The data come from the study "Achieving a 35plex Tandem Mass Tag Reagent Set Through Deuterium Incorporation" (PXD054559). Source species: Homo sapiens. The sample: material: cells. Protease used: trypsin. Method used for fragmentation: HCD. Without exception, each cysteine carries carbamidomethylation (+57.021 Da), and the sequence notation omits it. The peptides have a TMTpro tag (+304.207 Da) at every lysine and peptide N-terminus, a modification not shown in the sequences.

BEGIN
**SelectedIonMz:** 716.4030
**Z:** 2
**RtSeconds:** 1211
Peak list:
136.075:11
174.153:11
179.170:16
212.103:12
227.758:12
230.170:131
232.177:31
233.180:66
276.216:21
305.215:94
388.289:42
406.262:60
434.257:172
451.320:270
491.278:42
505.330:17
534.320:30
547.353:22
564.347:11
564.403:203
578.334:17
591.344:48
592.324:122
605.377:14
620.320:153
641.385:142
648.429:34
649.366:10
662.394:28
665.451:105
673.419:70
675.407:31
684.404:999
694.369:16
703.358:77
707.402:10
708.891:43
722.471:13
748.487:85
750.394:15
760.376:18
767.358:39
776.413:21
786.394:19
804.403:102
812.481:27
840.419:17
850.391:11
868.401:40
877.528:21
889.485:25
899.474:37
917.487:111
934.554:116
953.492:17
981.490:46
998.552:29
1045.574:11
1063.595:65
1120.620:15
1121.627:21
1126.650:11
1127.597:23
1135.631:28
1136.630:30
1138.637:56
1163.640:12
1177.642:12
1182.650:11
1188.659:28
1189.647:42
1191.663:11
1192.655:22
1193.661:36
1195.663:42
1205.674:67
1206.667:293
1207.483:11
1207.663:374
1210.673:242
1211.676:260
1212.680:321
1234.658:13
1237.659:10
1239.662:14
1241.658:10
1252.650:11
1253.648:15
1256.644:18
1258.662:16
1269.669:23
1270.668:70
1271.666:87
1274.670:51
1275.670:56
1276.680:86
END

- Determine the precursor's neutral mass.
  1430.791 Da, found by subtracting 1.00728 from the m/z and multiplying the difference by 2.

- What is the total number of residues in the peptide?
  It has 7 residues.

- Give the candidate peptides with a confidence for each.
  EGEM[+15.9949]TLK
ID confidence: high
Could also be: none

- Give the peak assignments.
  y1+ 451.320
y2+ 564.403
y3+ 665.451
y4+ 812.481
y6+ 998.552
b1+ 434.257
b2+ 491.278
b3+ 620.320
b4+ 767.358
b5+ 868.401
b6+ 981.490
y3-NH3+ 648.429
y4-CH4SO+ 748.487
y5-CH4SO+ 877.528
y6-CH4SO+ 934.554
b4-CH4SO+ 703.358
b5-CH4SO+ 804.403
b5-H2O+ 850.391
b6-CH4SO+ 917.487
a1+ 406.262
a3+ 592.324
a6+ 953.492
parent-CH4SO++ 684.404
parent-H2O++ 707.402
whole tag 305.215

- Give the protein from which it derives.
  Proteasome subunit alpha type-4 (PSMA4, P25789), residues 181 to 187.

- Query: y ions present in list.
  y1, y2, y3, y4 and y6.

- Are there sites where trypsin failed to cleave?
  None present.

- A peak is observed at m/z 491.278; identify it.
  The peak at m/z 491.278 is assigned to b2+, which represents the first 2 residues (EG), charge 1+.